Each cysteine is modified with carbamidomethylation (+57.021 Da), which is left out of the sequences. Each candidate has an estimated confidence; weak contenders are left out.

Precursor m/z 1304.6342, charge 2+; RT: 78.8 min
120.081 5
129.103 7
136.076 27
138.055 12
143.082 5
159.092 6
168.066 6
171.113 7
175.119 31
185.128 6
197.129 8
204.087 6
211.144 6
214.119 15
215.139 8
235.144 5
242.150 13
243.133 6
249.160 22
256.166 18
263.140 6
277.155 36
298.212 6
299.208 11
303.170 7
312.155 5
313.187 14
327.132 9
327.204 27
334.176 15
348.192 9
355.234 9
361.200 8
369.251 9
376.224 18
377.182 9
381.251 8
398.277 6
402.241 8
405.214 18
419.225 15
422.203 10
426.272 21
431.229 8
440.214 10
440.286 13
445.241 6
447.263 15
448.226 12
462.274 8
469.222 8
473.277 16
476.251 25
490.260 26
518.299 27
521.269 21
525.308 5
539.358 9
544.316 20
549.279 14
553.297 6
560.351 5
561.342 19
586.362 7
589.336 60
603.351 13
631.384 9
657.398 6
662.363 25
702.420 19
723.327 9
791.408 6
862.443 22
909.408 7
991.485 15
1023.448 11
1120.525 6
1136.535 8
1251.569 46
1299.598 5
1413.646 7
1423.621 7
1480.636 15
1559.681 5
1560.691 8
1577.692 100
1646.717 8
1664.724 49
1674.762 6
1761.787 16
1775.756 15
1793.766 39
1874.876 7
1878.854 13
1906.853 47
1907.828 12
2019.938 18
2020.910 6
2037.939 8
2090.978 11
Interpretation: LYVAAAIIESPGGDMEEAELTSWR
Certainty: confident
Mods: none; Theoretical neutral mass: 2607.2527 Da; Explained intensity: 65%; Bonds covered: 20 of 23; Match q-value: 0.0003; Observed mass: 2607.254 Da; Order not fixed by the main ion series: L1-Y2, G13-D14, T21-S22
Ions assigned:
1577.692 y14
589.336 b6
1664.724 y15
1906.853 y17
1251.569 y10
1793.766 y16
277.155 b2
175.119 y1
327.204 internal AAAI
136.076 immonium Y
518.299 b5
662.363 y5
862.443 y7
249.160 a2
702.420 b7
561.342 a6
2019.938 y18
256.166 internal AAI
405.214 internal YVAA
376.224 b3
991.485 y8
1775.756 y16-H2O
447.263 b4
214.119 internal AAA
334.176 internal YVA
1480.636 y13
313.187 internal VAAA
549.279 y4
242.150 internal VAA
2090.978 y19
369.251 internal AAII
327.132 internal PGGD
1560.691 y14-H2O M+1
361.200 y2
215.139 internal LT
1646.717 y15-H2O
197.129 internal LT-H2O
1423.621 y12
171.113 internal VA
263.140 internal YV
791.408 y6
1120.525 y9
159.092 immonium W
243.133 internal IE
185.128 internal AI
298.212 internal AII
1559.681 y14-H2O
235.144 internal YV-CO
143.082 internal AA

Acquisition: Cleavage enzyme: trypsin. The measurements used Q Exactive as the mass spectrometer and HCD for fragmentation.